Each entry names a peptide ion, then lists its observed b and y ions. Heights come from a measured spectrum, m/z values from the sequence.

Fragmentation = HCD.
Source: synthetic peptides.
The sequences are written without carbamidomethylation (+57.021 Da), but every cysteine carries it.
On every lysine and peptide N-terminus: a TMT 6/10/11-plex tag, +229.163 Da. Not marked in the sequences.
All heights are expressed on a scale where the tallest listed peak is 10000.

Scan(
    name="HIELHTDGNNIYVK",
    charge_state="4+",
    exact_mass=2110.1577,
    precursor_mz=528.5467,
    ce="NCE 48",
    ms2=[(305.182, 1100, "b3++"), (367.229, 4900, "b1"), (376.276, 9102, "y1"), (430.253, 1700, "b5++"), (475.344, 7002, "y2"), (480.313, 2200, "b2"), (480.777, 1000, "b6++"), (538.290, 1500, "b7++"), (566.801, 1500, "b8++"), (609.356, 10000, "b3"), (623.823, 1100, "b9++"), (638.407, 5098, "y3"), (722.440, 6602, "b4"), (859.499, 700, "b5")]
)

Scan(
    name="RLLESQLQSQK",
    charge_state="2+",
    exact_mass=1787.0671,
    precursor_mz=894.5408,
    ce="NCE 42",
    ms2=[(376.276, 10000, "y1"), (386.271, 5000, "b1"), (499.355, 1000, "b2"), (504.334, 2900, "y2"), (591.366, 6001, "y3"), (719.425, 3601, "y4"), (741.482, 5098, "b4"), (828.514, 2800, "b5"), (832.509, 2300, "y5"), (956.573, 2100, "b6"), (1047.600, 2400, "y7"), (1069.657, 1700, "b7")]
)

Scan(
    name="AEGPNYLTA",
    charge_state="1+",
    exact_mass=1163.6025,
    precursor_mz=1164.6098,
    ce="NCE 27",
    ms2=[(301.207, 1500, "b1"), (430.250, 6001, "b2"), (487.271, 2700, "b3"), (584.324, 400, "b4"), (678.346, 700, "y6"), (698.367, 2800, "b5"), (735.367, 800, "y7"), (861.430, 7402, "b6"), (864.410, 900, "y8"), (974.514, 10000, "b7"), (1075.562, 5498, "b8")]
)

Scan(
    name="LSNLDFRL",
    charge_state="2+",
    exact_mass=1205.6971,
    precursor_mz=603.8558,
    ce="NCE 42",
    ms2=[(132.102, 200, "y1"), (288.203, 400, "y2"), (343.254, 2600, "b1"), (430.286, 1300, "b2"), (435.271, 10000, "y3"), (538.309, 300, "b7++"), (544.329, 3101, "b3"), (550.298, 200, "y4"), (657.413, 1100, "b4"), (772.440, 6401, "b5"), (777.425, 100, "y6"), (864.457, 700, "y7"), (919.509, 300, "b6")]
)